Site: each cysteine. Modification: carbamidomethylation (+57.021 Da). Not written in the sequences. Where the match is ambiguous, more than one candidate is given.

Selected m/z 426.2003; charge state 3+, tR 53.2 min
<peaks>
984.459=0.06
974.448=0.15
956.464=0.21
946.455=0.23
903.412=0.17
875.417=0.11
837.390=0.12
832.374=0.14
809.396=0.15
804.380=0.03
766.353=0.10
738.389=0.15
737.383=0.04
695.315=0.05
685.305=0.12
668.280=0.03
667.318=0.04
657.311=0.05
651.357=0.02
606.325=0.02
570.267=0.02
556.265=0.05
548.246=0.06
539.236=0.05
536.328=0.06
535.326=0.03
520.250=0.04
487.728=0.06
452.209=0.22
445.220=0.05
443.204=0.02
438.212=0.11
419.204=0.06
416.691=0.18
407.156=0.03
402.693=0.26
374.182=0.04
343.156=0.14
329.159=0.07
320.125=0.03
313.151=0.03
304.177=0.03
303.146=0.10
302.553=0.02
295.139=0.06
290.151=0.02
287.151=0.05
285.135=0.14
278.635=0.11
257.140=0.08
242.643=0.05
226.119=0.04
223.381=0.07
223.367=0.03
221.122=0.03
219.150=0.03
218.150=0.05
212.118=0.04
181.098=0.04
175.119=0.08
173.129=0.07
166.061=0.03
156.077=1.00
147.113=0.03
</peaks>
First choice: HFRDEFAAFH
Estimated probability: 99%
Modified residues: none; Calculated mass: 1275.5785 Da; Backbone bonds with an ion: 9 of 9; Organism: Cajanus cajan; Observed mass: 1275.579 Da
Interpreted peaks:
* 156.08 = y1
* 303.15 = y2
* 374.18 = y3
* 445.22 = y4
* 570.27 = y9^2+
* 285.14 = b2
* 221.12 = b3^2+
* 556.27 = b4
* 278.64 = b4^2+
* 685.31 = b5
* 343.16 = b5^2+
* 832.37 = b6
* 416.69 = b6^2+
* 903.41 = b7
* 452.21 = b7^2+
* 974.45 = b8
* 487.73 = b8^2+
* 212.12 = b3-18^2+
* 539.24 = b4-17
* 668.28 = b5-17
* 443.20 = b7-18^2+
* 257.14 = a2
* 657.31 = a5
* 804.38 = a6
* 875.42 = a7
* 946.46 = a8
* 290.15 = internal FAA
* 304.18 = internal FR
* 419.20 = internal FRD
* 548.25 = internal FRDE

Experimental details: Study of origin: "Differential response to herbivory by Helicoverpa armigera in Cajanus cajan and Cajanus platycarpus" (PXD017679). Sample organism: Cajanus cajan. Conditions of this sample: material: leaf. Enzymatic digestion was performed using trypsin. The instrument was Q Exactive HF.